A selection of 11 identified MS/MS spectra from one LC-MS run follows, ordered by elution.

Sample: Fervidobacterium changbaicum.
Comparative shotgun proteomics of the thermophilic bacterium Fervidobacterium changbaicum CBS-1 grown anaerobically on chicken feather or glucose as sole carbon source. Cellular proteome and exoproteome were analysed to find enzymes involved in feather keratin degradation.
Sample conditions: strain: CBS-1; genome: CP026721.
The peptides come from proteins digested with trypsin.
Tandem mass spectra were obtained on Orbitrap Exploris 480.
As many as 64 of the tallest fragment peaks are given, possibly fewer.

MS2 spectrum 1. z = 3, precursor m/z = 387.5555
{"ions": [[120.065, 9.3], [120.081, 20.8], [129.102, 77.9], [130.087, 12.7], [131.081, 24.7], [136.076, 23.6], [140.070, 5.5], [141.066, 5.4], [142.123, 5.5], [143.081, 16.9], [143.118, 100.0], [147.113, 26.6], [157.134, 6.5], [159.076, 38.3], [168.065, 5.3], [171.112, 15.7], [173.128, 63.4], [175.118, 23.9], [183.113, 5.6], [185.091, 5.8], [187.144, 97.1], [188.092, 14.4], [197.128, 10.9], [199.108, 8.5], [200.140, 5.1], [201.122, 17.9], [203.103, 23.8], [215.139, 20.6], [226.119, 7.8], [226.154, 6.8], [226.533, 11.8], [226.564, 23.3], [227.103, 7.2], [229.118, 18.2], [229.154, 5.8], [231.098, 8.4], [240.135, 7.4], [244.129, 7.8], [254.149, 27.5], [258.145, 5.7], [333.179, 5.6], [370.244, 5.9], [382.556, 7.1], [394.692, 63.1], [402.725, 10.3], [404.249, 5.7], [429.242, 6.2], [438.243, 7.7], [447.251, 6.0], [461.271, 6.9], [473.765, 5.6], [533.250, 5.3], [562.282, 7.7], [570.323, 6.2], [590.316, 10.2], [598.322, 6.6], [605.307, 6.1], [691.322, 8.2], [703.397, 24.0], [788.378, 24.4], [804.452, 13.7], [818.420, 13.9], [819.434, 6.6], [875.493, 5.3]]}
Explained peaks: y1 at 147.113, y3 at 333.179, y4 at 461.271, y5 at 590.316, y6 at 703.397, y7 at 804.452, y7++ at 402.725, y8 at 875.493, y8++ at 438.243, y9++ at 473.765, b2 at 215.139, y1-H2O at 129.102, y1-NH3 at 130.087, y2-H2O at 258.145, y8-H2O++ at 429.242, b2-H2O at 197.128, a2 at 187.144, internal AAT-H2O at 226.119, internal AAT at 244.129
Sequence: TIAATLEKGEK
Estimated confidence: 0.99
Other possibilities: none
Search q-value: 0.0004

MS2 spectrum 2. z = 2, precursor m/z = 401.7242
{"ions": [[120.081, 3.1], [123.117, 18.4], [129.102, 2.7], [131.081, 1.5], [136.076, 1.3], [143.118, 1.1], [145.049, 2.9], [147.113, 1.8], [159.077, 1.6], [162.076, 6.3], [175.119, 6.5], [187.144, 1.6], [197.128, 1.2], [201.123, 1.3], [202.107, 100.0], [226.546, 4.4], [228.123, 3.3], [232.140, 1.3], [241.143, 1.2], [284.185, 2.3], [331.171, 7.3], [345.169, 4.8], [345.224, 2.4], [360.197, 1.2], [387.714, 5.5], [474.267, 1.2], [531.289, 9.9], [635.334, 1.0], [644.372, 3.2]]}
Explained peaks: y1 at 175.119, y2 at 232.140, y3 at 345.224, y4 at 474.267, y5 at 531.289, y6 at 644.372, b2 at 159.077, a2 at 131.081
Sequence: GTIGEIGR
Estimated confidence: 0.90
Other possibilities: none
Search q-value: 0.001

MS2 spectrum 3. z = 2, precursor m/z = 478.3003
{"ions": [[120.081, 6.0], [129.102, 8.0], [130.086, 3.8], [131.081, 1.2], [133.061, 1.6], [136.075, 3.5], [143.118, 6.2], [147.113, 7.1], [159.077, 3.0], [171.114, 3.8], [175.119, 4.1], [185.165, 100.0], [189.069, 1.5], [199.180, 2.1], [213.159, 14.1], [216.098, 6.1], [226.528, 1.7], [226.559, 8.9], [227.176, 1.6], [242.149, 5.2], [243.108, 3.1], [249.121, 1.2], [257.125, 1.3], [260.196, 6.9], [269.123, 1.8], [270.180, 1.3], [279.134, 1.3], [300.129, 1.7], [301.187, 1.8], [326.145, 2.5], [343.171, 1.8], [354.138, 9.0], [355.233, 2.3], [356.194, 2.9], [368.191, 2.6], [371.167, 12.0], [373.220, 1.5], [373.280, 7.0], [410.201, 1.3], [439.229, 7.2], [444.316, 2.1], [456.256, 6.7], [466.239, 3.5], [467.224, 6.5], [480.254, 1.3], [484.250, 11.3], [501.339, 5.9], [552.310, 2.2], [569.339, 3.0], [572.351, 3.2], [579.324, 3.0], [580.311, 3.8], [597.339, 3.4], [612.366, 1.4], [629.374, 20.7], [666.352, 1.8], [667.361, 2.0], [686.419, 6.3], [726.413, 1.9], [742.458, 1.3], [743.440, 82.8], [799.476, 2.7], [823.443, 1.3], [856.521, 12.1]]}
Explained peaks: y1 at 147.113, y2 at 260.196, y3 at 373.280, y4 at 444.316, y5 at 501.339, y7 at 686.419, y8 at 743.440, y9 at 856.521, b2 at 213.159, b3 at 270.180, y1-H2O at 129.102, y1-NH3 at 130.086, y6-NH3 at 612.366, y8-NH3 at 726.413, a2 at 185.165, internal IG-CO at 143.118, internal IG at 171.114, internal IL-CO at 199.180, internal IL at 227.176, internal GAI at 242.149, internal GGQ at 243.108, internal QGA at 257.125, internal GGQG at 300.129, internal GAIL at 355.233, internal IGGQ at 356.194
Sequence: VIGGQGAILK
Estimated confidence: 0.99
Other possibilities: none
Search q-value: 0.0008

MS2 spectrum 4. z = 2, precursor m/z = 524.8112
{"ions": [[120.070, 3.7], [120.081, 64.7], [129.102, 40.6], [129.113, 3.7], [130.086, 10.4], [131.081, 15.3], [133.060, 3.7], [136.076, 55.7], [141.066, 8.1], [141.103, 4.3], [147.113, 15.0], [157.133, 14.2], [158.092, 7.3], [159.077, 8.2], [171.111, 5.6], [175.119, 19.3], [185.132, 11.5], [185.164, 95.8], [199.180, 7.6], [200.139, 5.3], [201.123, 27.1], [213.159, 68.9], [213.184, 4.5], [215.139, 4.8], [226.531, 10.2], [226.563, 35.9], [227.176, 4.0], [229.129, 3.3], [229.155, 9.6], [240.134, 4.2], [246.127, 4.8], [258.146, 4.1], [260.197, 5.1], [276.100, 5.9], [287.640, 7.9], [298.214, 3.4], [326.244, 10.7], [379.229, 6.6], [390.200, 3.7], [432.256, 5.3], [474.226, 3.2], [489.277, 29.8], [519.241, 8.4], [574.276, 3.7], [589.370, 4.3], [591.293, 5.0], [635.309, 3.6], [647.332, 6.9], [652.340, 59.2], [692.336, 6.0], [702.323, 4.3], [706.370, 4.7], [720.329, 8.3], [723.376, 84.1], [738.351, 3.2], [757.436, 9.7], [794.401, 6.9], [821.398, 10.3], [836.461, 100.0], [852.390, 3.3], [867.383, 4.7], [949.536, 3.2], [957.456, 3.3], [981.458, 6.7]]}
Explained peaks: y1 at 175.119, y4 at 432.256, y5 at 489.277, y6 at 652.340, y7 at 723.376, y8 at 836.461, y9 at 949.536, b2 at 213.159, b3 at 326.244, y1-NH3 at 158.092, y2-NH3 at 229.129, y6-NH3 at 635.309, a2 at 185.164, internal VA at 171.111, internal II-CO at 199.180, internal II at 227.176, internal SVA-H2O at 240.134, internal SVA at 258.146, internal IIA at 298.214, imm. R at 129.113, imm. Y at 136.076
Sequence: VIIAYGSVAR
Estimated confidence: 0.99
Other possibilities: none
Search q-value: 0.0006

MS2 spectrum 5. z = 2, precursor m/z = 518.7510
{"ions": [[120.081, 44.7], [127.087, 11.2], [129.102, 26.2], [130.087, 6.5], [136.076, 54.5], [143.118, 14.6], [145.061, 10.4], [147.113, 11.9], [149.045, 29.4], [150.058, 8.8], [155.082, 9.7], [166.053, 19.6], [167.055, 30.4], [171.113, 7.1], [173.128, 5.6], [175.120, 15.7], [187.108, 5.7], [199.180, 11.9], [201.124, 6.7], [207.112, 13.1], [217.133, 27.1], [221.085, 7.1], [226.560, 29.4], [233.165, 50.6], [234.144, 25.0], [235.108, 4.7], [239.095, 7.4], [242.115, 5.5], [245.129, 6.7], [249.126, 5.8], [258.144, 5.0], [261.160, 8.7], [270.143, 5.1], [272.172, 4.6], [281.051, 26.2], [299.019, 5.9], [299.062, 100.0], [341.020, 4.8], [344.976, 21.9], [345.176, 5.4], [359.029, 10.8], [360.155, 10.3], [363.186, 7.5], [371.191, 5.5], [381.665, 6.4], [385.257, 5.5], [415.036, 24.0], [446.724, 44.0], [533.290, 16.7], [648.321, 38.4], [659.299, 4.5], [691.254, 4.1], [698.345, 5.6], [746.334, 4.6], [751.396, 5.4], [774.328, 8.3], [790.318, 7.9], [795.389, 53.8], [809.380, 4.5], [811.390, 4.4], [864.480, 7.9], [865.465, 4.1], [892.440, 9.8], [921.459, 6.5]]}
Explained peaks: y1 at 147.113, y2 at 234.144, y3 at 363.186, y5 at 533.290, y6 at 648.321, y7 at 795.389, y8 at 892.440, y8++ at 446.724, b2 at 145.061, b3 at 242.115, y1-H2O at 129.102, y1-NH3 at 130.087, y3-H2O at 345.176, y5-H2O++ at 258.144, internal PFD at 360.155, internal PFDGLE at 659.299, imm. F at 120.081
Sequence: SGPFDGLESK
Estimated confidence: 0.99
Other possibilities: none
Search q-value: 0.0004

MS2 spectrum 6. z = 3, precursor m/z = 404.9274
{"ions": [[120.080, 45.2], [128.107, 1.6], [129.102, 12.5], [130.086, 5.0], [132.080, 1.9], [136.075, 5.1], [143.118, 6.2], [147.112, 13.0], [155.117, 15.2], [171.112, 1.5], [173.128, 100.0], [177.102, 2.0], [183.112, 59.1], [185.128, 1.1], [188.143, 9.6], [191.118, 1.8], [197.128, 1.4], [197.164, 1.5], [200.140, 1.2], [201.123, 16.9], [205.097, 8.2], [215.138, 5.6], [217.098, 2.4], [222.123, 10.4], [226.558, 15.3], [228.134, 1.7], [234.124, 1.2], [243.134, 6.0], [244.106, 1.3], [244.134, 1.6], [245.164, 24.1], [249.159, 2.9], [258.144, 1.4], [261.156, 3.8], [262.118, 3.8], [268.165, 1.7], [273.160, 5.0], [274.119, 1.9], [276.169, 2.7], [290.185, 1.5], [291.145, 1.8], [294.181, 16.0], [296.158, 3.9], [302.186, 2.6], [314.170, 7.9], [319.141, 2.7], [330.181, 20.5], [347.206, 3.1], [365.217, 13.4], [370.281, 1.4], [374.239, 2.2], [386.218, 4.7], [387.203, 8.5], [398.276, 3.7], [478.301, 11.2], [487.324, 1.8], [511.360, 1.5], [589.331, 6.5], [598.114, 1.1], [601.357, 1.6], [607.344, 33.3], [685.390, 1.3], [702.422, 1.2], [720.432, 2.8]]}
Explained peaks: y1 at 147.112, y2 at 261.156, y3 at 374.239, y4 at 487.324, b4 at 398.276, b5 at 511.360, y1-H2O at 129.102, y1-NH3 at 130.086, y6-NH3 at 685.390, a4 at 370.281
Sequence: KIGVITNLLNK
Estimated confidence: 0.90
Other possibilities: none
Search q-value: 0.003

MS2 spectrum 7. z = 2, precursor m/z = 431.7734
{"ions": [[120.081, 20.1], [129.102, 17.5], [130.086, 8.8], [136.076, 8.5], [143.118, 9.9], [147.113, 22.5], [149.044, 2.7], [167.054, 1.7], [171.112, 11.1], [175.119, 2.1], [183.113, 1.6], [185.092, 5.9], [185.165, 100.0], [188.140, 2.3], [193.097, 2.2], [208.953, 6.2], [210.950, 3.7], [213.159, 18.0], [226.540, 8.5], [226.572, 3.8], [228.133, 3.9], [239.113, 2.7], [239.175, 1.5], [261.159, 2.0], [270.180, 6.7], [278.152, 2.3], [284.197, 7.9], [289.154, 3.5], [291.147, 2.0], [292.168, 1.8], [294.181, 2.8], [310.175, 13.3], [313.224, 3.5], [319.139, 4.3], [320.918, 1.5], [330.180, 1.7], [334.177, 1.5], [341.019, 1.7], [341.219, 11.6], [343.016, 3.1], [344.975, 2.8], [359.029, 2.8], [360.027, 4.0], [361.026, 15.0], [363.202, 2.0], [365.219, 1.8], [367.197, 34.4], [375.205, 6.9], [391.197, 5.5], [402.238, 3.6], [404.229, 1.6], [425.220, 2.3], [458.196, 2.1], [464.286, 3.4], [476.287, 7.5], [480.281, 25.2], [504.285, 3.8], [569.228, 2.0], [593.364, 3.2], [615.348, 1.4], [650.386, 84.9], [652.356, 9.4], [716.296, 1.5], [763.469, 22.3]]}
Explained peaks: y1 at 147.113, y2 at 310.175, y3 at 367.197, y4 at 480.281, y5 at 593.364, y6 at 650.386, y7 at 763.469, b2 at 213.159, b3 at 270.180, y1-H2O at 129.102, y1-NH3 at 130.086, a2 at 185.165, internal IG-CO at 143.118, internal IG at 171.112, internal IGI at 284.197, internal IGY at 334.177, internal GIIG at 341.219, imm. Y at 136.076
Sequence: VIGIIGYK
Estimated confidence: 0.99
Other possibilities: none
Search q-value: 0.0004

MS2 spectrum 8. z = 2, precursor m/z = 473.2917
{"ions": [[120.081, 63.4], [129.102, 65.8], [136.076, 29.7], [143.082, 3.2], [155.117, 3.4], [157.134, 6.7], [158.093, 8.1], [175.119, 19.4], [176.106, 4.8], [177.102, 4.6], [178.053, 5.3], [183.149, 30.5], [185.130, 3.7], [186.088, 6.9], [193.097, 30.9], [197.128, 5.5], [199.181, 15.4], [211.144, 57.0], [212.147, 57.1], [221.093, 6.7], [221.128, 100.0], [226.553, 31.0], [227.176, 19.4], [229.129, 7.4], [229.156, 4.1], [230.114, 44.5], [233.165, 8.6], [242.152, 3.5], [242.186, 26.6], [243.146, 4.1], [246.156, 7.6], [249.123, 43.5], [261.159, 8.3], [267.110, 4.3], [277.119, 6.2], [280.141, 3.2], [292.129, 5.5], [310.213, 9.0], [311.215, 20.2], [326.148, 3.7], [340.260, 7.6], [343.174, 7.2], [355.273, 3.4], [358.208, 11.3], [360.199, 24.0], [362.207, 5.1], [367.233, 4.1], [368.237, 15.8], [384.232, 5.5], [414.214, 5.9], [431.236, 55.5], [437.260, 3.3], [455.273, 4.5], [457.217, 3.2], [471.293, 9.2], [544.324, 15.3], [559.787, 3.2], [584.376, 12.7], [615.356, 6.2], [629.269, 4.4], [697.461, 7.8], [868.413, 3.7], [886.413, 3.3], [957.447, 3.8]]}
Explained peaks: y2 at 230.114, y3 at 358.208, y4 at 471.293, y5 at 584.376, y6 at 697.461, b2 at 249.123, b3 at 362.207, a2 at 221.128, internal IIL at 340.260, internal ILK at 355.273, imm. F at 120.081
Sequence: TFIILKPN
Estimated confidence: 0.98
Other possibilities: none
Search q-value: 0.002

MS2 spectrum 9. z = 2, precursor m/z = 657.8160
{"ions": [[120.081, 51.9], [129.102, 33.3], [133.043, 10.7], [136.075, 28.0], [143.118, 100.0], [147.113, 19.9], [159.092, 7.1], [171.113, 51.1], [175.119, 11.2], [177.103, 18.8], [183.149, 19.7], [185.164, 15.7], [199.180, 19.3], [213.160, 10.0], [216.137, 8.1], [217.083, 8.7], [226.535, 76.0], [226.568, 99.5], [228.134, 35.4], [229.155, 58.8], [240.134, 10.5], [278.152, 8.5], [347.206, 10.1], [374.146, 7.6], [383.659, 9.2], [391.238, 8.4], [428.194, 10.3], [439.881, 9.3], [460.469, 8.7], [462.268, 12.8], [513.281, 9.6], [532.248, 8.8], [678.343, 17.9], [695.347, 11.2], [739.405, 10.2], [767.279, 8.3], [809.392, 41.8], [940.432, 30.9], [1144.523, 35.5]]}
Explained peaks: y1 at 147.113, y2 at 278.152, y3 at 391.238, y4 at 462.268, y6 at 678.343, y7 at 809.392, y8 at 940.432, y10 at 1144.523, b2 at 171.113, b3 at 228.134, y1-H2O at 129.102, a2 at 143.118, internal TD at 217.083, imm. F at 120.081
Sequence: AVGFMMTDALMK
Estimated confidence: 0.99
Other possibilities: none
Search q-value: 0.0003

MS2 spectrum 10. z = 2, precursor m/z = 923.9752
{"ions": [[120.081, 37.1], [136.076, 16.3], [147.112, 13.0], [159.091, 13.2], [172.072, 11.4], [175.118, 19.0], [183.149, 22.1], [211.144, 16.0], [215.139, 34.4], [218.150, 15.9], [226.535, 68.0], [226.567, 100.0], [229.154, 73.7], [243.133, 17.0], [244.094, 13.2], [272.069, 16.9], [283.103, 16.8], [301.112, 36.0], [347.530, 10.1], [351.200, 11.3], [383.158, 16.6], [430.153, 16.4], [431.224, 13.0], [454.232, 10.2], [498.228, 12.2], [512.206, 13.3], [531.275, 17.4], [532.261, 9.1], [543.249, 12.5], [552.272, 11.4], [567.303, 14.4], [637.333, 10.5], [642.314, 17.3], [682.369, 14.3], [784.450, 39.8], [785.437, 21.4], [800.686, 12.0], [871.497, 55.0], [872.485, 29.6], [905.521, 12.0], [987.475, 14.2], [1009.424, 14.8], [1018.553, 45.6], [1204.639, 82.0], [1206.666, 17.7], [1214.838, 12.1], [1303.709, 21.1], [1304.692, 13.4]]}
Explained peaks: y1 at 147.112, y2 at 218.150, y7 at 784.450, y8 at 871.497, y9 at 1018.553, y10 at 1204.639, y11 at 1303.709, b2 at 243.133, b5 at 543.249, b6 at 642.314, a2 at 215.139, internal EGN-H2O at 283.103, internal EGN at 301.112, internal PNLE at 454.232, imm. F at 120.081, imm. W at 159.091
Sequence: IEGNEVWFSPNLEIAK at M+1
Estimated confidence: 0.99
Other possibilities: none
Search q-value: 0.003

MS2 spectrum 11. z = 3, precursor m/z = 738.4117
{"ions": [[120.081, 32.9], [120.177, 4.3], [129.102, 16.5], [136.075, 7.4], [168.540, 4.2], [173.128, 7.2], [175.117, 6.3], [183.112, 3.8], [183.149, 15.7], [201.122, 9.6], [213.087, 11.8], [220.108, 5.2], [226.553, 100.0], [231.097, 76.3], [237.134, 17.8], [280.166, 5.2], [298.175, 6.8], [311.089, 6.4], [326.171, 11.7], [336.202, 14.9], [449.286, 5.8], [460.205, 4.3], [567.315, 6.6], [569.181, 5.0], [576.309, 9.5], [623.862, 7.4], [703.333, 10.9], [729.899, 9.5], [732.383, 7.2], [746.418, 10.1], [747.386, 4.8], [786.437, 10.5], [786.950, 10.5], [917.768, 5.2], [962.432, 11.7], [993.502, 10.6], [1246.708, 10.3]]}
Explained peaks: y2 at 231.097, b2 at 237.134, b3 at 336.202, b4 at 449.286, b10++ at 567.315, b11 at 1246.708, b11++ at 623.862, b13++ at 729.899, b14++ at 786.437, y2-H2O at 213.087, internal IPD at 326.171
Sequence: VHVIENVDKVIPDILALNPD
Estimated confidence: 0.90
Other possibilities: none
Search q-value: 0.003